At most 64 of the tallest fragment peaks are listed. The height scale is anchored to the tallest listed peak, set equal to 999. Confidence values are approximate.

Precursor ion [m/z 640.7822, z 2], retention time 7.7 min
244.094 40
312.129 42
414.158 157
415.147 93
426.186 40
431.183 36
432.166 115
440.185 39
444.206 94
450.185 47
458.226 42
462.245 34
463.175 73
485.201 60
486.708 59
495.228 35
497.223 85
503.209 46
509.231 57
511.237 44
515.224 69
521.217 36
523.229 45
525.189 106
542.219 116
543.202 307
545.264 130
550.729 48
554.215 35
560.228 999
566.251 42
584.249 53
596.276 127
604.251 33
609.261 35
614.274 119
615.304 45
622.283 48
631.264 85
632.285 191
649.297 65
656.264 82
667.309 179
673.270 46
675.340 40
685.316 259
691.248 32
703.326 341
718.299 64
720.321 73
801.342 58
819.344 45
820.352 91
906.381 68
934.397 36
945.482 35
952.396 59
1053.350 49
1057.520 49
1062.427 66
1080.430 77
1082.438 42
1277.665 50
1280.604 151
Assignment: SISSSTSAPSDNQ
Est. probability: 99%
PTMs: none
Elemental formula: C49H81N15O25
Calculated mass: 1279.5528 Da
Cleavages seen: 7 of 12
Residues the ladder does not order: S1-I2, S10-Q13
Identified fragments: y2-NH3 = 244.094, int. PSDN = 414.158, b5-H2O = 444.206, y4 = 463.175, y5-H2O = 542.219, y5-NH3 = 543.202, y5 = 560.228, y6 = 631.264, b7-H2O = 632.285, b8-H2O = 703.326, y7 = 718.299, y8-H2O = 801.342, y8 = 819.344, y9 = 906.381, y11-H2O = 1062.427, y11 = 1080.430

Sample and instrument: Sample organism: Sus scrofa domesticus. Digested with trypsin. Spectra from timsTOF HT.